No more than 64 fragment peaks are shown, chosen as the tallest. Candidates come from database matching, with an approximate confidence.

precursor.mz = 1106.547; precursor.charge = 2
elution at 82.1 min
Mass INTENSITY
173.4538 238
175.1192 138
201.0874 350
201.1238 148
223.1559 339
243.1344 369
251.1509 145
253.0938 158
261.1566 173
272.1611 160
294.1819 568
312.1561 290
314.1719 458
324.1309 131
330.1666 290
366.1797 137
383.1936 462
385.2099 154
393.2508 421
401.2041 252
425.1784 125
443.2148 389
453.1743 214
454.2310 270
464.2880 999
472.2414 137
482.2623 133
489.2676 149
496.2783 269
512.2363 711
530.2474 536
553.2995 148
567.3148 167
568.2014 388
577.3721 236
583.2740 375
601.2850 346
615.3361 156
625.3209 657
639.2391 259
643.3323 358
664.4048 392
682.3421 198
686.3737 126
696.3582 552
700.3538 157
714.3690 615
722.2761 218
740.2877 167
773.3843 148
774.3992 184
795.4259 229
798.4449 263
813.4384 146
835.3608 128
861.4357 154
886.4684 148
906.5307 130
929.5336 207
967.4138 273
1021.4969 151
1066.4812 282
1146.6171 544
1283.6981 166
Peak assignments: {"261.1566": "y2", "425.1784": "a4", "453.1743": "b4", "472.2414": "y4-NH3", "489.2676": "y4", "568.2014": "b5", "639.2391": "b6", "700.3538": "y6-NH3", "722.2761": "b7-H2O", "740.2877": "b7", "774.3992": "y7", "835.3608": "b8-H2O", "967.4138": "b9", "1066.4812": "b10", "1146.6171": "y10"}
Best candidate: DEAHDATLNVPFKGDIDLNK
Reliability: very likely
Also possible: n/a
Mods: none
Share of listed intensity explained: 19%
Bonds covered: 9 of 19
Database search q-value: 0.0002
Organism: Fusobacterium nucleatum
Precursor neutral mass: 2211.079 Da

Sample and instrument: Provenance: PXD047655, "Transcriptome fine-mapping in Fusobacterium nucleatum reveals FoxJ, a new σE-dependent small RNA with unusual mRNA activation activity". Sample source (organism): Fusobacterium nucleatum subsp. nucleatum ATCC 23726. Digested with trypsin. Tandem mass spectra were obtained on Orbitrap Fusion by means of HCD fragmentation.